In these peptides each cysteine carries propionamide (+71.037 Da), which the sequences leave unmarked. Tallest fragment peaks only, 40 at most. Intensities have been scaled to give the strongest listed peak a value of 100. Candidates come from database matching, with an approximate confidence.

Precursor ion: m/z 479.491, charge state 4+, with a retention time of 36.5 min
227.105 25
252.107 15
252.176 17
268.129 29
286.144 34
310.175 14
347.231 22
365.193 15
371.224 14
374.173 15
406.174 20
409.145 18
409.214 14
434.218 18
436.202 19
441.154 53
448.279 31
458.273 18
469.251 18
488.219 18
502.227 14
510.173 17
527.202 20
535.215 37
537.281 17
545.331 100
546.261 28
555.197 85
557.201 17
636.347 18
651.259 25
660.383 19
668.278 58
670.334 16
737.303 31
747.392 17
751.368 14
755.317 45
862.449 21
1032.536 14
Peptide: CEHNLSKPEFNPTSIK
How sure: 99%
Modified residues: only the fixed ones
Molecular formula: C83H131N23O27S
Bond coverage: 8 of 15
Measured neutral mass: 1913.935 Da
Residues the ladder does not order: C1-H3, P8-N11, S14-K16
Interpreted peaks:
int(PE): 227.105
y3+: 347.231
int(HNL): 365.193
int(PEF): 374.173
b3+: 441.154
y4+: 448.279
a4+: 527.202
y5+: 545.331
b9-H2O++: 546.261
b4+: 555.197
b5-NH3+: 651.259
b5+: 668.278
b6-H2O+: 737.303
b6+: 755.317
y15-NH3++: 862.449
y9+: 1032.536

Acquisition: Sample species: Homo sapiens. Recorded for this sample: material: cerebral cortex; clinical group: Alzheimer disease; extract: sarkosyl-insoluble fraction. Proteins were digested with trypsin. Tandem mass spectra were obtained on timsTOF Pro.